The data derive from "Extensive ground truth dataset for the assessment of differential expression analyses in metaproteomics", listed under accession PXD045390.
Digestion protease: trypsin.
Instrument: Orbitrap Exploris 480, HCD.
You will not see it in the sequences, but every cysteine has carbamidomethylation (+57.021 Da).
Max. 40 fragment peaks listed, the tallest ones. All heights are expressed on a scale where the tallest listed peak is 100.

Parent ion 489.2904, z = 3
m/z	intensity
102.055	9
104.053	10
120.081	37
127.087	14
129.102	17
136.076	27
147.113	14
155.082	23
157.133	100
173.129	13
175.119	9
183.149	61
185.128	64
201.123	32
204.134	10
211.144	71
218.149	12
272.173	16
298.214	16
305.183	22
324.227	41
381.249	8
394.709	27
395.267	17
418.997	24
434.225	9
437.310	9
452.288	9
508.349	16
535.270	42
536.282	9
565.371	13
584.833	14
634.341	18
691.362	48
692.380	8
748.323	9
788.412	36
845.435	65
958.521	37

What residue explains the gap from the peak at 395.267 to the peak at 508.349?
The gap comes to 113.082. The residue that fits is leucine or isoleucine (L/I), residue mass 113.084.

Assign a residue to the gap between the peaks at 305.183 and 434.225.
Taking the difference yields 129.042, in agreement with glutamate (E), residue mass 129.043.

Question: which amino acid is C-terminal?
K (lysine).

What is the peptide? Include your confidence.
AILPLLGPGVTETGK (high)

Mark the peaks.
102.055 immonium E | 127.087 internal GP-CO | 129.102 y1-H2O | 147.113 y1 | 155.082 internal GP | 157.133 a2 | 173.129 internal VT-CO | 183.149 internal LP-CO | 185.128 b2 | 201.123 internal VT | 204.134 y2 | 211.144 internal LP | 298.214 b3 | 305.183 y3 | 324.227 internal ILP | 381.249 internal PLLG | 394.709 y8++ | 395.267 b4 | 434.225 y4 | 437.310 internal ILPL | 508.349 b5 | 535.270 y5 | 584.833 y12++ | 634.341 y6 | 691.362 y7 | 788.412 y8 | 845.435 y9 | 958.521 y10

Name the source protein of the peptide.
Short-chain dehydrogenase/reductase (RL1545, Q1MJ20, Rhizobium johnstonii), residues 216 to 230; number of other genes with the same peptide: 15.

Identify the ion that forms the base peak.
The annotation at m/z 157.133 is a2, which stands for the first 2 residues (AI), charge 1+, minus CO.

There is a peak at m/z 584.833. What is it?
m/z 584.833 is assigned as y12++, that is, the last 12 residues (PLLGPGVTETGK), charge 2+.